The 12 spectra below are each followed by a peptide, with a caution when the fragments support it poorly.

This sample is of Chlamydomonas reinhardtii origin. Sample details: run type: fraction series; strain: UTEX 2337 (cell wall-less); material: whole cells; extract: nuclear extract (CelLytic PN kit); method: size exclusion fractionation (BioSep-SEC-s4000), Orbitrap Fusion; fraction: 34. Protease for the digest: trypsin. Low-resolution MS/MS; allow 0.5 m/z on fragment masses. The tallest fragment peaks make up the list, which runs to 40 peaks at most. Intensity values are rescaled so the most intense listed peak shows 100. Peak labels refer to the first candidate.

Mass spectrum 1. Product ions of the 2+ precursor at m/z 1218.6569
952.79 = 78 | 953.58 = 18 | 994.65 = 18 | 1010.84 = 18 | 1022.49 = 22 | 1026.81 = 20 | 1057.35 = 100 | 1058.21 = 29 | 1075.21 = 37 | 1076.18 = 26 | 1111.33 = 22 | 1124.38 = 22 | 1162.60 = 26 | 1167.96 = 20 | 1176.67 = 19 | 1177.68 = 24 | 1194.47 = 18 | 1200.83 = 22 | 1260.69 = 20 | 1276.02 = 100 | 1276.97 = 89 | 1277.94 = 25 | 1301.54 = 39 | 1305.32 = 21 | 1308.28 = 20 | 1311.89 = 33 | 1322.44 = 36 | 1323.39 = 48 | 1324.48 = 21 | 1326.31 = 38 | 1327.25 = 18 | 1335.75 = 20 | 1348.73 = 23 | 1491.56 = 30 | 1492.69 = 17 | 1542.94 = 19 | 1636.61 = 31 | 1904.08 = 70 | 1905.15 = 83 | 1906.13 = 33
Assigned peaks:
  1905.15 y17+ iso1
  952.79 y17++
  1904.08 y17+
  1111.33 y20++
  1167.96 y21++
  1176.67 y11+
Best hit: TLAFVPTMELRPLANVLYAMGK with an M+1 precursor
Confidence in the match: 60%
Alternatives: none
Precursor neutral mass: 2435.299 Da (M+1 peak)

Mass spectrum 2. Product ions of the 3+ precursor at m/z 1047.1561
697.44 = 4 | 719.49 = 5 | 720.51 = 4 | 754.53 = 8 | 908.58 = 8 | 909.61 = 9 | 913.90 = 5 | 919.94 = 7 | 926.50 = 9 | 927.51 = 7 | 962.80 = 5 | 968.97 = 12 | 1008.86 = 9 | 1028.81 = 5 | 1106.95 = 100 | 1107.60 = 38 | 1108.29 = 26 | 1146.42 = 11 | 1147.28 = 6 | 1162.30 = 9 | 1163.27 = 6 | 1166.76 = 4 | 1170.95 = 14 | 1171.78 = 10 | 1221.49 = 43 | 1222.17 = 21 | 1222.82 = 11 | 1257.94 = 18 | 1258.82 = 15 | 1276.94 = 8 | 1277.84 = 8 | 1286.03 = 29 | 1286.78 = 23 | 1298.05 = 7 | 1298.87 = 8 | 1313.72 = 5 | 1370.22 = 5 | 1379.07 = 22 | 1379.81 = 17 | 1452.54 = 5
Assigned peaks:
  1106.95 y21++
  1221.49 b22++ or y23++
  1286.03 y24++
  1379.07 y25++
  1170.95 y22++
  968.97 y26+++
  1162.30 y22-H2O++
  926.50 b7+
  1008.86 y19++
  754.53 y7+
  919.94 y25+++
  1370.22 y25-H2O++
  1166.76 y11+
Best hit: YAFWETQPVAQ[Deamidated]FTEGSEPAEDGPIDKPK with an M+1 precursor
Confidence in the match: 70%
Alternatives: YAFWETQPVAQFTEGSEPAEDGPIDKPK with an M+2 precursor (10%); YAFWETQ[Deamidated]PVAQFTEGSEPAEDGPIDKPK with an M+1 precursor (10%)
A deamidated peptide is hard to tell from a heavier isotope of the unmodified one.
Precursor neutral mass: 3138.446 Da (M+1 peak)

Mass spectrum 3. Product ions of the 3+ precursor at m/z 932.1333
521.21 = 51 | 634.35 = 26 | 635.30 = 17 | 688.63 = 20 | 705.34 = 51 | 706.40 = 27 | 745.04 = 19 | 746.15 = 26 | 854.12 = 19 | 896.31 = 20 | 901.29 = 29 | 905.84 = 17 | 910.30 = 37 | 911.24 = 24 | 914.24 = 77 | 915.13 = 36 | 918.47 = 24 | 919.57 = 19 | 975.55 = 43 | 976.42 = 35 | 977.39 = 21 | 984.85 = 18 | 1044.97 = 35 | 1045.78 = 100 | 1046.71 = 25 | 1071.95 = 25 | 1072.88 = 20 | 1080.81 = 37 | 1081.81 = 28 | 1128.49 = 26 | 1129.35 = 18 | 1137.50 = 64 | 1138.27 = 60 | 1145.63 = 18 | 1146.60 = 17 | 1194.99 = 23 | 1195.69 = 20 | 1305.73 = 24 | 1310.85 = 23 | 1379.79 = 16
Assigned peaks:
  1137.50 b22++
  521.21 y4+
  705.34 y6+
  975.55 y9+
  1080.81 b21++
  910.30 b17++
  1044.97 b20++
  706.40 y6+ iso1
  634.35 y5+
  918.47 y8+
  1305.73 y12+
  1194.99 b23++
  688.63 b13++
  745.04 b14++
  1145.63 y11+
Best hit: HLPVDLSQVESVAIC[Carbamidomethyl]GIGNVALDC[Carbamidomethyl]AR with an M+1 precursor
Confidence in the match: 80%
Alternatives: none
Precursor neutral mass: 2793.378 Da (M+1 peak)

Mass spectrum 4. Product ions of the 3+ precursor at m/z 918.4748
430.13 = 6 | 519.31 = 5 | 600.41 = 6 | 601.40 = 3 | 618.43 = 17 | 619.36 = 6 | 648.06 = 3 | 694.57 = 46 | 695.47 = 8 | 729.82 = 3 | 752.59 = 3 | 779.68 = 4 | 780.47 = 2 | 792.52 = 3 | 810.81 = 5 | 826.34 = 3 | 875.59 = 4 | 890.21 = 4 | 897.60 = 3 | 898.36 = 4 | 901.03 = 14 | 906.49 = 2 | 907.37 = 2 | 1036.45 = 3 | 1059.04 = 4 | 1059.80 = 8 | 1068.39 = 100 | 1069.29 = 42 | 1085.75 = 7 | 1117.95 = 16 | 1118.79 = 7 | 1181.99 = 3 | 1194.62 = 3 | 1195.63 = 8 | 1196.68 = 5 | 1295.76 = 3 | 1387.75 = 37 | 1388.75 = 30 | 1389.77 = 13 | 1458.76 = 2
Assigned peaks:
  1068.39 y20++
  618.43 b5+
  1117.95 y21++
  1059.80 y20-NH3++
  1195.63 b11+
  619.36 b5+ iso1
  600.41 b5-H2O+
  1196.68 b11+ iso1
  519.31 b4+
  779.68 y14++
  1059.04 y20-H2O++
  1194.62 y11+
  1295.76 y12+
  792.52 y7+
  1036.45 y9+
  1458.76 y13+
Best hit: LYNKVPPNGLVVYTGTIMTDDGKEK with an M+1 precursor
Confidence in the match: 60%
Alternatives: LYNKVPPN[Deamidated]GLVVYTGTIMTDDGKEK (25%)
A deamidated peptide is hard to tell from a heavier isotope of the unmodified one.
Precursor neutral mass: 2752.403 Da (M+1 peak)

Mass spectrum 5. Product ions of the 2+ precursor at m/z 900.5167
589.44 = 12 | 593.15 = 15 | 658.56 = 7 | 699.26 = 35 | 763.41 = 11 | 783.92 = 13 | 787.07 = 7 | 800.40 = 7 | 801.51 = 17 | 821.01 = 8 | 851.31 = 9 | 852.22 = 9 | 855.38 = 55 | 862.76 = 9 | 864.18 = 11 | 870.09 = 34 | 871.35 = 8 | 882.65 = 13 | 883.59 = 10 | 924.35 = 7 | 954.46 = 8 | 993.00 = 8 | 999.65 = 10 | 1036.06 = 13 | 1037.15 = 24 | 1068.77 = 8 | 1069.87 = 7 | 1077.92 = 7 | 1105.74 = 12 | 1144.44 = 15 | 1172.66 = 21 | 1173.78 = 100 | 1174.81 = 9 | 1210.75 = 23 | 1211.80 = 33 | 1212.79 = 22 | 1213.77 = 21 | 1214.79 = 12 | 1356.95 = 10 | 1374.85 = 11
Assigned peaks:
  699.26 y7+
  1210.75 y12+
  1213.77 b11+
  1214.79 b11+ iso1
  589.44 b5+
  999.65 b9+
  658.56 a6+
  800.40 y8+
Best hit: KLLAYPLAETLAAPEAK with an M+1 precursor
Confidence in the match: 55%
Alternatives: none
Precursor neutral mass: 1799.019 Da (M+1 peak)

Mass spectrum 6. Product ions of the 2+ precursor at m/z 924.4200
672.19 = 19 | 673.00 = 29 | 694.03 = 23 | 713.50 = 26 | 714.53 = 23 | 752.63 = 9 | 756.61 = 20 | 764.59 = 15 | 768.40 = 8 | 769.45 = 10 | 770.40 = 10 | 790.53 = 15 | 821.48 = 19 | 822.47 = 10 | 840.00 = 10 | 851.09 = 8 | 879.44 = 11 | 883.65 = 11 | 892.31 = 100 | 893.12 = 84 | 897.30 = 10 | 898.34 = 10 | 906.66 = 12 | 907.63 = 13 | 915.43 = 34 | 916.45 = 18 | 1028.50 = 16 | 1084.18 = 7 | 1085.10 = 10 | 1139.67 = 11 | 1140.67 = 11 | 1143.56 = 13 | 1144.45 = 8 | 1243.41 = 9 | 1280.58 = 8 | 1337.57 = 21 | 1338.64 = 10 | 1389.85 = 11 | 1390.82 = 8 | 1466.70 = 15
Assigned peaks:
  764.59 y12++
  879.44 y7-H2O+
  1139.67 y9+
  769.45 b13++
  897.30 y7+
  768.40 y6+
Best hit: M[Oxidation]GDQFINKEC[Carbamidomethyl]ANIYK with an M+1 precursor
Confidence in the match: 90%
Alternatives: none
Chemical formula: C79H123N21O26S2
Precursor neutral mass: 1846.825 Da (M+1 peak)

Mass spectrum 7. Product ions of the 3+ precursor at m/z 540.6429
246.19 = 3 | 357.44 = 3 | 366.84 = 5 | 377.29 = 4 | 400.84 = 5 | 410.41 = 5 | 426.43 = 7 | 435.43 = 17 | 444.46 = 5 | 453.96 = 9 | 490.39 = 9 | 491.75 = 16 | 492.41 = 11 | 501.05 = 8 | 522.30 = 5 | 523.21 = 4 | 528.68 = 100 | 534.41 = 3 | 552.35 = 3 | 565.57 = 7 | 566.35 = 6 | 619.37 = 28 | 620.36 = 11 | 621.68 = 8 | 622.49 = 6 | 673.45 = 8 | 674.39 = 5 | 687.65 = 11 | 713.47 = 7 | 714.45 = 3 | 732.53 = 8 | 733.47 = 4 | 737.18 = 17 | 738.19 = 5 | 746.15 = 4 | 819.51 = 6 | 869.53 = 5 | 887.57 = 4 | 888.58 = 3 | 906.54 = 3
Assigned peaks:
  619.37 y5+
  737.18 b14++ or y13-H2O++
  435.43 b9-H2O++
  491.75 b10-H2O++ or y13-H2O+++
  687.65 b13++
  620.36 y5+ iso1
  453.96 y8++
  490.39 y4+
  501.05 b10++
  732.53 y6+
  621.68 b12++
  565.57 b11++
  713.47 b7+
  819.51 y7+
  869.53 b9-H2O+
  410.41 y7++
  444.46 b9++
  400.84 b8++
  366.84 y6++
  733.47 y6+ iso1
  887.57 b9+
  746.15 y13++
  377.29 y3+
  246.19 y2+
  357.44 b7++
  906.54 y8+
Best hit: GALKPVFSSIEIMVK with an M+1 precursor
Confidence in the match: 99%
Alternatives: none
Chemical formula: C75H127N17O20S
Precursor neutral mass: 1618.907 Da (M+1 peak)

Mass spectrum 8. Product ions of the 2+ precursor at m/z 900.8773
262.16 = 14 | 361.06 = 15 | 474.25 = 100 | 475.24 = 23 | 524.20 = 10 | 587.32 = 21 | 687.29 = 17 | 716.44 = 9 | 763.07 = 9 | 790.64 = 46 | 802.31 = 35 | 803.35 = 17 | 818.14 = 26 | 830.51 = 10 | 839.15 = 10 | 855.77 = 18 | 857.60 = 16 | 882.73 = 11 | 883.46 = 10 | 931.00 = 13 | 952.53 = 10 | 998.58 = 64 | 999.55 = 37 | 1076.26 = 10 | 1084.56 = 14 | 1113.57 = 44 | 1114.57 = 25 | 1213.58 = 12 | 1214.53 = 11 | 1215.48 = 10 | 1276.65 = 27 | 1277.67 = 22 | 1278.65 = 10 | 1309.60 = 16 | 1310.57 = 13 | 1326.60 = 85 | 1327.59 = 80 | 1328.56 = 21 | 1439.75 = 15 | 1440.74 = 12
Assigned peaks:
  474.25 y4+
  1326.60 b11+
  1327.59 b11+ iso1
  998.58 y9+
  1113.57 y10+
  999.55 y9+ iso1
  802.31 b6+
  1276.65 y11+
  1114.57 y10+ iso1
  475.24 y4+ iso1
  1277.67 y11+ iso1
  587.32 y5+
  803.35 b6+ iso1
  687.29 b5+
  1309.60 b11-NH3+
  361.06 b3+
  1439.75 y12+
  262.16 y2+
  1084.56 b9+
  1310.57 b11-NH3+ iso1
  1213.58 b10+
  1440.74 y12+ iso1
  1214.53 b10+ iso1
  830.51 y7+
  524.20 b4+
  883.46 y8-H2O+
  716.44 y6+
Best hit: C[Carbamidomethyl]AEYYDPANEIPDSR with an M+1 precursor
Confidence in the match: 99%
Alternatives: none
Chemical formula: C76H110N20O29S
Precursor neutral mass: 1799.740 Da (M+1 peak)

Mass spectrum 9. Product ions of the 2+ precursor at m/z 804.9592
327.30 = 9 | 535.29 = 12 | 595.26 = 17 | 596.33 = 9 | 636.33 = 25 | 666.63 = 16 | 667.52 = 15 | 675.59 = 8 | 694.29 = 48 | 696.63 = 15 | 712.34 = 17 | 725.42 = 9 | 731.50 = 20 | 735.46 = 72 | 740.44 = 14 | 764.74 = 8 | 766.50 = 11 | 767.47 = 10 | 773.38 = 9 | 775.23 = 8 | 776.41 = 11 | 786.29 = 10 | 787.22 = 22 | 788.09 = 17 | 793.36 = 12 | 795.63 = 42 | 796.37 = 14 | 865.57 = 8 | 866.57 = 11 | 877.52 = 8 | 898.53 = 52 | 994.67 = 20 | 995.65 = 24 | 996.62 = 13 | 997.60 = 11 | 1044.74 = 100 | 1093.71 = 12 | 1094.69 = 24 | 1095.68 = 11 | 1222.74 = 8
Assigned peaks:
  994.67 y8+
  595.26 b5-H2O+
  1093.71 y9+
  535.29 y4-NH3+
  766.50 y6+
  725.42 b6-NH3+
  865.57 y7+
  675.59 y11++
Best hit: KEQKVEVTIYTLR with an M+2 precursor
Confidence in the match: 90%
Alternatives: none
Chemical formula: C72H123N19O22
Precursor neutral mass: 1607.904 Da (M+2 peak)

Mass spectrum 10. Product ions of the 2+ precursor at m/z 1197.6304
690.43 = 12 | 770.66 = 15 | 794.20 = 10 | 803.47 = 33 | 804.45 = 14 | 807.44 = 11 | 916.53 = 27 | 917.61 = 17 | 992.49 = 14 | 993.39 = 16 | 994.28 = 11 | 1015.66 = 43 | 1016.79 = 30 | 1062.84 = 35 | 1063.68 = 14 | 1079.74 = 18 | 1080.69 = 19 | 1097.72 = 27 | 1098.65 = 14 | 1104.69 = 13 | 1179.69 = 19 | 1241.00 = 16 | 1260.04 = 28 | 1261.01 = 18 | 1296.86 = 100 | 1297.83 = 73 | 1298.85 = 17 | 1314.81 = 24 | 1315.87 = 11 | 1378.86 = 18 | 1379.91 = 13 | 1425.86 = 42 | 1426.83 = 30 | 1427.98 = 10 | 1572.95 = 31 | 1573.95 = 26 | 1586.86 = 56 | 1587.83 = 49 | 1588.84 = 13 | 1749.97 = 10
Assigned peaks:
  1296.86 y12+
  1297.83 y12+ iso1
  1015.66 y9+
  1425.86 y13+
  803.47 y7+
  1572.95 y14+
  1426.83 y13+ iso1
  1016.79 y9+ iso1
  1097.72 b10+
  916.53 y8+
  1573.95 y14+ iso1
  1079.74 b10-H2O+
  1378.86 b13+
  917.61 y8+ iso1
  1098.65 b10+ iso1
  804.45 y7+ iso1
  1379.91 b13+ iso1
Best hit: SIVLTSGYFEPAIVINQGDTLR with an M+1 precursor
Confidence in the match: 90%
Alternatives: none
Chemical formula: C108H173N27O34
Precursor neutral mass: 2393.246 Da (M+1 peak)

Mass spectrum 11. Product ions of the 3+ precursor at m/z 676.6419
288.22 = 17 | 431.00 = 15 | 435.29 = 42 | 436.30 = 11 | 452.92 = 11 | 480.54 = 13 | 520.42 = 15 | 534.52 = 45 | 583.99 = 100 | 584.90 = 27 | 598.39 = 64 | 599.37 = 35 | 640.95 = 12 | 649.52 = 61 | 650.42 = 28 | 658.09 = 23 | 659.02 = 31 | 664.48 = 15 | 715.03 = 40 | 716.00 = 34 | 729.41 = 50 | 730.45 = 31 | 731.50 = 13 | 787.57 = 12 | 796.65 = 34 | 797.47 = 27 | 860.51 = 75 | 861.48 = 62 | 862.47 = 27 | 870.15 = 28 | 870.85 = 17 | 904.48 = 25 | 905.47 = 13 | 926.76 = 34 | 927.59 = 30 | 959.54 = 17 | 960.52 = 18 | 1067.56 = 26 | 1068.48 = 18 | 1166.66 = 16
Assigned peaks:
  583.99 b10++
  860.51 y6+
  598.39 y4+
  649.52 b11++
  729.41 y5+
  534.52 b9++
  435.29 y3+
  715.03 b12++
  796.65 b13++
  926.76 b15++
  730.45 y5+ iso1
  870.15 b14++
  1067.56 b9+
  904.48 b8+
  1068.48 b9+ iso1
  959.54 y7+
  288.22 y2+
  1166.66 b10+
  431.00 y6++
  905.47 b8+ iso1
  480.54 y7++
  787.57 b13-H2O++
  436.30 y3+ iso1
  452.92 b8++
Best hit: RDDMESLGYVMMYFLR with an M+2 precursor
Confidence in the match: 99%
Alternatives: none
Chemical formula: C89H136N22O26S3
Precursor neutral mass: 2026.904 Da (M+2 peak)

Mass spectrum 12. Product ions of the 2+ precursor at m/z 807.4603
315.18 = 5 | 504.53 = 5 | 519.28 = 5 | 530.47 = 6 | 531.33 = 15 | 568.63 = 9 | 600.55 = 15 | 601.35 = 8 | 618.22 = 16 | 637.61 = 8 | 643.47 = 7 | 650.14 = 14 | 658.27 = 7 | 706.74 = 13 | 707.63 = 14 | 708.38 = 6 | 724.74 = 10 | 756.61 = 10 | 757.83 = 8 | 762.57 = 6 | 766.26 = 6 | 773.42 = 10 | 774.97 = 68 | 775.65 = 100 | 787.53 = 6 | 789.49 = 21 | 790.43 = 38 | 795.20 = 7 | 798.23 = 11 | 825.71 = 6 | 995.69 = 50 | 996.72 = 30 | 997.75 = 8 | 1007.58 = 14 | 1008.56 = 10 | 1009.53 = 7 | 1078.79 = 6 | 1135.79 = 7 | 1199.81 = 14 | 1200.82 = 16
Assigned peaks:
  995.69 y9+
  996.72 y9+ iso1
  618.22 b6+
  600.55 y11++ or b6-H2O+
  1199.81 y11+
  650.14 y12++
  706.74 y13++
  798.23 p-H2O++
  756.61 y6+
  643.47 y5+
  530.47 y4+
  315.18 b3+
Best hit: SNIVGM[Oxidation]PAALLLNKR with an M+1 precursor
Confidence in the match: 99%
Alternatives: none
Chemical formula: C70H125N21O20S
Precursor neutral mass: 1612.906 Da (M+1 peak)